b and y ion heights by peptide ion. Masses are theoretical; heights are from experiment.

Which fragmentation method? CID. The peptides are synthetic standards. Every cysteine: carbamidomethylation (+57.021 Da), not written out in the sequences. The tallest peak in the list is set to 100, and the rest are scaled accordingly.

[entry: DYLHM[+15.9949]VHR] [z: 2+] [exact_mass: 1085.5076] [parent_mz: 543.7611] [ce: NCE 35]
#mass/charge,Relative intensity,ion
175.119,11,y1+
279.098,20,b2+
279.644,4,y4++
312.178,19,y2+
348.174,43,y5++
392.182,4,b3+
404.716,46,y6++
411.246,20,y3+
456.705,9,b7++
486.248,100,y7++
529.241,21,b4+
558.282,37,y4+
676.276,10,b5+
695.341,45,y5+
775.344,12,b6+
808.425,7,y6+
912.403,16,b7+

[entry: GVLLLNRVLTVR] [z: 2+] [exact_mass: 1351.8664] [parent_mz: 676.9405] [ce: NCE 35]
#mass/charge,Relative intensity,ion
270.181,35,b3+
274.187,8,y2+
372.248,3,y6++
375.235,24,y3+
383.265,20,b4+
383.750,9,b7++
429.269,5,y7++
433.285,9,b8++
485.811,7,y8++
488.319,28,y4+
489.827,9,b9++
496.349,10,b5+
540.350,7,b10++
542.353,33,y9++
587.388,100,y5+
589.885,5,b11++
598.896,26,y10++
610.392,8,b6+
648.430,23,y11++
743.489,9,y6+
766.493,28,b7+
857.532,10,y7+
865.562,37,b8+
970.616,7,y8+
978.646,50,b9+
1079.693,28,b10+
1083.700,2,y9+
1178.762,74,b11+
1196.784,20,y10+

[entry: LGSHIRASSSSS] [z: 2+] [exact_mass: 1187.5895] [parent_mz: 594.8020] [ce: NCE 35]
#mass/charge,Relative intensity,ion
193.082,1,y2+
258.145,1,b3+
367.146,8,y4+
368.217,3,b7++
395.204,15,b4+
411.733,4,b8++
454.178,4,y5+
455.249,11,b9++
466.233,72,y9++
498.765,26,b10++
508.288,13,b5+
509.749,100,y10++
525.215,6,y6+
538.260,39,y11++
542.281,42,b11++
664.389,9,b6+
681.316,24,y7+
735.426,9,b7+
794.400,53,y8+
822.458,12,b8+
909.490,5,b9+
931.459,5,y9+
996.522,7,b10+
1018.491,2,y10+
1075.513,3,y11+

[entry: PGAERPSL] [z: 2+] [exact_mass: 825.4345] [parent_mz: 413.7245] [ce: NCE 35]
#mass/charge,Relative intensity,ion
132.102,1,y1+
155.081,19,b2+
219.134,2,y2+
226.119,10,b3+
304.661,2,b6++
316.187,13,y3+
348.177,18,b7++
355.161,8,b4+
472.288,17,y4+
511.262,16,b5+
601.330,21,y5+
672.367,48,y6+
695.347,2,b7+
729.389,100,y7+

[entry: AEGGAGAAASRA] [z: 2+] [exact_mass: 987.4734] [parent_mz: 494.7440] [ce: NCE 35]
#mass/charge,Relative intensity,ion
201.087,14,b2+
246.156,6,y2+
258.108,5,b3+
315.130,6,b4+
333.188,25,y3+
337.683,2,y8++
366.193,1,y9++
386.167,25,b5+
394.704,20,y10++
404.225,41,y4+
443.188,8,b6+
450.220,100,b11++
459.225,12,y11++
475.262,64,y5+
514.226,16,b7+
546.299,19,y6+
585.263,16,b8+
603.321,90,y7+
656.300,11,b9+
674.358,16,y8+
731.379,15,y9+
743.332,4,b10+
788.401,49,y10+

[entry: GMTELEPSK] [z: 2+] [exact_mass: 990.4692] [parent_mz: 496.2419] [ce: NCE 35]
#mass/charge,Relative intensity,ion
147.113,1,y1+
189.069,19,b2+
234.145,3,y2+
290.117,15,b3+
331.198,75,y3+
402.211,100,y7++
419.159,16,b4+
460.240,81,y4+
467.731,7,y8++
532.244,54,b5+
573.324,38,y5+
661.286,63,b6+
702.367,33,y6+
758.339,3,b7+
803.415,99,y7+
845.371,9,b8+

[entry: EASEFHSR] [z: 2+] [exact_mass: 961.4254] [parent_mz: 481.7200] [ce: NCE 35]
#mass/charge,Relative intensity,ion
175.119,5,y1+
201.087,5,b2+
262.151,14,y2+
338.164,8,y5++
381.680,100,y6++
399.210,14,y3+
417.162,16,b4+
546.278,14,y4+
564.230,5,b5+
675.321,5,y5+
701.289,5,b6+
762.353,14,y6+
833.390,5,y7+

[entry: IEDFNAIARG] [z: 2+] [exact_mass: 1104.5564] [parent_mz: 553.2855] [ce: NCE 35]
#mass/charge,Relative intensity,ion
232.140,7,y2+
243.134,26,b2+
244.153,7,y5++
303.178,22,y3+
358.161,11,b3+
374.709,1,y7++
416.262,31,y4+
432.222,3,y8++
487.299,22,y5+
496.743,5,y9++
505.229,10,b4+
515.769,49,b9++
601.342,26,y6+
619.272,7,b5+
690.309,13,b6+
748.410,21,y7+
803.393,10,b7+
863.437,100,y8+
874.430,4,b8+
992.480,10,y9+

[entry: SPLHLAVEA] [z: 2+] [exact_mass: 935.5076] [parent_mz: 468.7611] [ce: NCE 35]
#mass/charge,Relative intensity,ion
219.098,12,y2+
318.166,6,y3+
359.716,7,b7++
389.203,1,y4+
424.237,100,b8++
425.245,32,y8++
435.235,2,b4+
548.319,3,b5+
619.356,14,b6+
718.425,52,b7+
847.467,13,b8+

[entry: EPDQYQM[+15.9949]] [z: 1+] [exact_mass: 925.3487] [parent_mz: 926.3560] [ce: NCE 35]
#mass/charge,Relative intensity,ion
294.112,56,y2+
457.175,100,y3+
470.188,19,b4+
585.234,25,y4+
633.251,50,b5+
700.261,62,y5+
761.310,75,b6+

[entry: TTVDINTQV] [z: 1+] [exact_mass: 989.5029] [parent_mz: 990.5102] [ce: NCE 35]
#mass/charge,Relative intensity,ion
347.193,3,y3+
417.198,8,b4+
461.235,33,y4+
530.282,26,b5+
574.320,13,y5+
644.325,34,b6+
689.346,13,y6+
745.373,56,b7+
788.415,15,y7+
873.431,100,b8+